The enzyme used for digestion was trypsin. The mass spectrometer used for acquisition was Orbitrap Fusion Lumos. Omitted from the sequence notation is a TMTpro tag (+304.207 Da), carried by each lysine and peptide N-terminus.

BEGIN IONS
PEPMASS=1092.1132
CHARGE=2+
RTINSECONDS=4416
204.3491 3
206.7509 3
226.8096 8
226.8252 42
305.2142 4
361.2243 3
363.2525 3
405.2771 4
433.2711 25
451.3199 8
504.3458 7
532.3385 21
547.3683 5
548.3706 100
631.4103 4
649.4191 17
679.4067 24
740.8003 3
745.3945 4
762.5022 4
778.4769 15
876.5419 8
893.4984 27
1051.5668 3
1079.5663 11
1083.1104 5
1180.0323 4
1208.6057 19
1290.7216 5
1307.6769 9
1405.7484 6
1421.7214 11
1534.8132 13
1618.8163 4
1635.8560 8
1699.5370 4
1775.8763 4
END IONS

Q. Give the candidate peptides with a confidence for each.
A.
#1 QVFVDGEEVNLTPK | high, 99%

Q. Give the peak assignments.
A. {"451.3199": "y1 +K", "548.3706": "y2 +P", "649.4191": "y3 +T", "762.5022": "y4 +L", "876.5419": "y5 +N", "1290.7216": "y9", "1405.7484": "y10 +D", "433.2711": "b1 +Q", "532.3385": "b2 +V", "679.4067": "b3 +F", "778.4769": "b4 +V", "893.4984": "b5 +D", "1079.5663": "b7 +GE", "1208.6057": "b8 +E", "1307.6769": "b9 +V", "1421.7214": "b10 +N", "1534.8132": "b11 +L", "1635.8560": "b12 +T", "631.4103": "y3-H2O", "1618.8163": "b12-NH3", "405.2771": "a1", "504.3458": "a2", "1051.5668": "a7", "1083.1104": "prec-H2O++", "305.2142": "cleaved tag"}